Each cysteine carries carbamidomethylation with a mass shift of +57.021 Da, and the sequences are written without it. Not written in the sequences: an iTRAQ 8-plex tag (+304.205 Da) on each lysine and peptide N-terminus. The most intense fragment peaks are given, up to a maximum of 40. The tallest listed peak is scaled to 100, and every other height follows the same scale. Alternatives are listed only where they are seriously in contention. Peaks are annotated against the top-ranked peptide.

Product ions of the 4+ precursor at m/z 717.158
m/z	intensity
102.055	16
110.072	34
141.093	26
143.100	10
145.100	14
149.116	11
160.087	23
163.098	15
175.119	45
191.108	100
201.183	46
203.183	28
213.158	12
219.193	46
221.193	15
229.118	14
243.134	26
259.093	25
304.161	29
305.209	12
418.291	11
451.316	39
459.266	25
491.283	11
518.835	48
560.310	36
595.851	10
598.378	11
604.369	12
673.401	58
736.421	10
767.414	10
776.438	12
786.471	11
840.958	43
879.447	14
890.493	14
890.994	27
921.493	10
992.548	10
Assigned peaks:
175.119: y1
459.266: y4
560.310: y5
673.401: y6
786.471: y7
491.283: b1
604.369: b2
518.835: b3++
776.438: b8++
840.958: b9++
890.493: b10++
102.055: imm(E)
305.209: intact tag
890.994: b10++ iso1
Top candidate: WLKPMSAEEVAQTLITGLNR
Confidence in the match: 0.99
Formula: C114[13C]14H213N33[15N]2O36S | Matched intensity: 38% | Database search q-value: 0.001 | Protein: Probable oxidoreductase (MAE_12100, B0JSY8) | Observed mass: 2864.603 Da

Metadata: The material is from Microcystis aeruginosa. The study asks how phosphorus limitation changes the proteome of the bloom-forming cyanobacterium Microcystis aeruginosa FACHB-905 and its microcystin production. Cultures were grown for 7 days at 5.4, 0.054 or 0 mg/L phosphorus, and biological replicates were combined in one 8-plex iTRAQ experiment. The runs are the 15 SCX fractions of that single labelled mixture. The protease here was trypsin. Fragmentation was carried out by HCD, with Q Exactive HF as the instrument.